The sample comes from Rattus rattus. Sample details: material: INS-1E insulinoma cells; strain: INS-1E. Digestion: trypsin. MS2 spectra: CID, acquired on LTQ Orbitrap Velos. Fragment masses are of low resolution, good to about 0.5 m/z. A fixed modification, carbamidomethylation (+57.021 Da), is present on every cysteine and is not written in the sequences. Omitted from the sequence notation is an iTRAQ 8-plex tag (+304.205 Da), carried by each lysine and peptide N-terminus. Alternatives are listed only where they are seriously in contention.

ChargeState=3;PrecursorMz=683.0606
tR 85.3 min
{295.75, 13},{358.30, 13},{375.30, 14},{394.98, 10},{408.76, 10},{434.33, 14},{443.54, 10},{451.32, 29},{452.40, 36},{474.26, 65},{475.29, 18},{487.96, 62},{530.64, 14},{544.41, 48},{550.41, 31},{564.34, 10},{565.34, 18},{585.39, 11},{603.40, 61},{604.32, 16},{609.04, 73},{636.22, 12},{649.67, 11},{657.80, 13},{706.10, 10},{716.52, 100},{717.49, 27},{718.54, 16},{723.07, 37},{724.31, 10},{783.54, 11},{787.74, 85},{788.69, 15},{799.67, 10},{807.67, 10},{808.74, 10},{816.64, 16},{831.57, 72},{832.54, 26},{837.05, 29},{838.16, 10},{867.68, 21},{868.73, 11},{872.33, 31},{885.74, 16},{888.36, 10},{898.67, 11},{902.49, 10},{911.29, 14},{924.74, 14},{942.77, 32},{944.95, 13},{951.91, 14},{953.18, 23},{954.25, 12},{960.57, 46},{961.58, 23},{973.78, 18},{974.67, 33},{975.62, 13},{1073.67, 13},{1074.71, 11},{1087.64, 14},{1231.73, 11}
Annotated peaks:
375.30 y3
474.26 y4
603.40 y5
716.52 y6
831.57 y7
960.57 y8
1073.67 y9
1231.73 y11
807.67 y14^2
434.33 b1
295.75 b2^2
816.64 b4
408.76 b4^2
452.40 b5^2
974.67 b6
487.96 b6^2
1087.64 b7
544.41 b7^2
609.04 b8^2
723.07 b10^2
787.74 b11^2
837.05 b12^2
358.30 y3-NH3
585.39 y5-H2O
475.29 y4 iso1
604.32 y5 iso1
717.49 y6 iso1
832.54 y7 iso1
961.58 y8 iso1
975.62 b6 iso1
1074.71 y9 iso1
Proposed sequence: ERLLSALEDLEVLSR [99%]
Elemental formula: C82[13C]7H155N24[15N]O29 | Calculated monoisotopic mass: 2046.1628 Da | Error: -1.4 ppm | Share of listed intensity explained: 67% | Cleavages seen: 11 of 14 | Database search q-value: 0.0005 | Stretches of unproven order: L13-R15